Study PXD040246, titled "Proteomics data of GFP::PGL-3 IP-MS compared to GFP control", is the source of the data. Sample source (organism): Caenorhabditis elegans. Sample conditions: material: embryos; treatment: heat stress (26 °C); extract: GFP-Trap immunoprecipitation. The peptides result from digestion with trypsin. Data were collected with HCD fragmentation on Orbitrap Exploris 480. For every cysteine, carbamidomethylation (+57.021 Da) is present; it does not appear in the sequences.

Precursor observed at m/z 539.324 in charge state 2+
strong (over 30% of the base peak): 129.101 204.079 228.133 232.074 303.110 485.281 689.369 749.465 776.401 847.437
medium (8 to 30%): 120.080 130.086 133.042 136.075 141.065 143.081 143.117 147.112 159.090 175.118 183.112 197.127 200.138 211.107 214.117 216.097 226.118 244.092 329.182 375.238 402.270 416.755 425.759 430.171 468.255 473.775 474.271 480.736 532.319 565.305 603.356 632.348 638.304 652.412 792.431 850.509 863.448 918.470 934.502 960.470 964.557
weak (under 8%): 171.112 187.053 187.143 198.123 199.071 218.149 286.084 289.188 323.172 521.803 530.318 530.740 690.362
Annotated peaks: 147.112: y1 +K; 218.149: y2 +A; 289.188: y3 +A; 402.270: y4 +L; 652.412: y6 +LH; 749.465: y7 +P; 375.238: y7^2+; 850.509: y8 +T; 425.759: y8^2+; 964.557: y9 +N; 228.133: b2 +LN; 329.182: b3 +T; 129.101: y1-H2O; 130.086: y1-NH3; 416.755: y8-H2O^2+; 473.775: y9-H2O^2+; 474.271: y9-NH3^2+; 211.107: b2-NH3; 200.138: a2; 530.318: precursor-H2O^2+; 532.319: int(PLHLA); 603.356: int(PLHLAA)
Possible identities: {"LNTPLHLAAK": 0.99}
Mods: none | Elemental formula: C49H84N14O13 | Calculated mass: 1076.6342 Da | Measured neutral mass: 1076.633 Da